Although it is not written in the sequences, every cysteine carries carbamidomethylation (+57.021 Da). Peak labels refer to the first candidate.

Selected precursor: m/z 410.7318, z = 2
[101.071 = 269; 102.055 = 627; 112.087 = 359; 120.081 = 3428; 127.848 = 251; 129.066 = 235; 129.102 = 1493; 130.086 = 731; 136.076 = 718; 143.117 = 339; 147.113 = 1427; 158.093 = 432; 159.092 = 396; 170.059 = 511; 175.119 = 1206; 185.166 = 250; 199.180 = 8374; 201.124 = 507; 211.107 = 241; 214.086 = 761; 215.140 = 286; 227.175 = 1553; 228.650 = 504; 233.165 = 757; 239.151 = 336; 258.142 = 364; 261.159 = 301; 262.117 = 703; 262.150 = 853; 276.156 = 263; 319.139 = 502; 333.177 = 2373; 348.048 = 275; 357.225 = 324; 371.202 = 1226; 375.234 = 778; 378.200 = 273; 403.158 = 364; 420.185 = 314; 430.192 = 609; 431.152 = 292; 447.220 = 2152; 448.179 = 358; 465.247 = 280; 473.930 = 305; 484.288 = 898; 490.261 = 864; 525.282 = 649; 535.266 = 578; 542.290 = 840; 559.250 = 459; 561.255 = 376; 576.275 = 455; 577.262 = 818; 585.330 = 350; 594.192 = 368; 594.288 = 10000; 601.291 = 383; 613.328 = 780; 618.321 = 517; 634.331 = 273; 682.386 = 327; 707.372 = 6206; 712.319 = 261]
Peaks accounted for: 147.113 is y1, 276.156 is y2, 333.177 is y3, 447.220 is y4, 594.288 is y5, 707.372 is y6, 227.175 is b2, 129.102 is y1-H2O, 130.086 is y1-NH3, 258.142 is y2-H2O, 430.192 is y4-NH3, 576.275 is y5-H2O, 577.262 is y5-NH3, 199.180 is a2, 233.165 is internal LF-CO, 261.159 is internal LF, 262.117 is internal FN, 319.139 is internal FNG, 448.179 is internal FNGE, 102.055 is imm. E, 120.081 is imm. F
First choice: ILFNGEK - very high
Mods: none; Monoisotopic mass: 819.4491 Da; Precursor mass error: -0.0 ppm; Explained intensity: 68%; Bond coverage: 6 of 6; Neutral mass: 819.449 Da; Order not fixed by the main ion series: none

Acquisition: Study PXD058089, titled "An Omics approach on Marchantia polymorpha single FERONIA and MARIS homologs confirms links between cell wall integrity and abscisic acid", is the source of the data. Organism of origin: Marchantia polymorpha. The sample: run type: fraction series; material: thallus with rhizoids; pooled conditions: Tak-1, Tak-2, Mpfer-1, Mpmri-1; extract: strong cation exchange fractionation; fraction: SCX fraction 8. The digesting enzyme was trypsin. MS instrument: Q Exactive Plus | fragmentation: HCD.